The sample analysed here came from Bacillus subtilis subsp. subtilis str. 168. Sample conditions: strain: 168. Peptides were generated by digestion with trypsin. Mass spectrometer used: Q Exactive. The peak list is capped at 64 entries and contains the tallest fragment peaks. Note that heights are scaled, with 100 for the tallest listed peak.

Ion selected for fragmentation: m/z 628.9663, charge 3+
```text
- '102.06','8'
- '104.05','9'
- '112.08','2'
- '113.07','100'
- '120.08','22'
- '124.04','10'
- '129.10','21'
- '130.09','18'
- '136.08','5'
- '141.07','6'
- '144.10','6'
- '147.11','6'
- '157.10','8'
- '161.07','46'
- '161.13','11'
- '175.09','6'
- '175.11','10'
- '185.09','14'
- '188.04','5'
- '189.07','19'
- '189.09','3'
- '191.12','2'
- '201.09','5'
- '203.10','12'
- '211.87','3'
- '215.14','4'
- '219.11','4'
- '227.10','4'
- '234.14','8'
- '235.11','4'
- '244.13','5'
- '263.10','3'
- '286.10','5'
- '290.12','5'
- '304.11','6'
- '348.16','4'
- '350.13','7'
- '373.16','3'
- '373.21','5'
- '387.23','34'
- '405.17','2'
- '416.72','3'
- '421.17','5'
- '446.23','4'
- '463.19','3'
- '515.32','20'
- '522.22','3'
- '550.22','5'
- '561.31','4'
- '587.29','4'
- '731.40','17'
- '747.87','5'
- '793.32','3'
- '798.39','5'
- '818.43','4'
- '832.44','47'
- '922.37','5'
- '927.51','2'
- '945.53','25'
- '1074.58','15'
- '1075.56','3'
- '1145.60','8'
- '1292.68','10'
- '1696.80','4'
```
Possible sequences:
1. GMTTSDFAEITTDKPE(me)K (85%)
2. none of these (15%)
Monoisotopic mass: 1883.8823 Da
Bond coverage: 12 of 16
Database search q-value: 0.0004
Source protein: Large ribosomal subunit protein uL2 (rplB, P42919)
Residues: 15-31
Protein's organism: Bacillus subtilis
Measured neutral mass: 1883.877 Da
Fragment assignments: [(147.11, "y(1) +K"), (387.23, "y(3) +PE(me)"), (515.32, "y(4) +K"), (731.40, "y(6) +TD"), (832.44, "y(7) +T"), (416.72, "y(7)++"), (945.53, "y(8) +I"), (1074.58, "y(9) +E"), (1145.60, "y(10) +A"), (1292.68, "y(11) +F"), (747.87, "y(13)++ +SD"), (798.39, "y(14)++ +T"), (189.07, "b(2) +GM"), (290.12, "b(3) +T"), (129.10, "y(1)-H2O"), (130.09, "y(1)-NH3"), (927.51, "y(8)-H2O"), (373.16, "b(4)-H2O"), (793.32, "b(8)-H2O"), (922.37, "b(9)-H2O"), (161.07, "a(2)"), (175.11, "TT-CO internal"), (185.09, "TT-H2O internal"), (189.09, "TS internal"), (191.12, "FA-CO internal"), (201.09, "AE internal"), (203.10, "TT internal"), (215.14, "IT internal"), (219.11, "FA internal"), (235.11, "DF-CO internal"), (244.13, "DK internal"), (263.10, "DF internal"), (286.10, "TSD-H2O internal"), (304.11, "TSD internal"), (348.16, "FAE internal"), (350.13, "SDF internal"), (405.17, "TTSD internal"), (421.17, "SDFA internal"), (446.23, "TTDK internal"), (463.19, "DFAE internal"), (102.06, "E immonium"), (104.05, "M immonium"), (120.08, "F immonium")]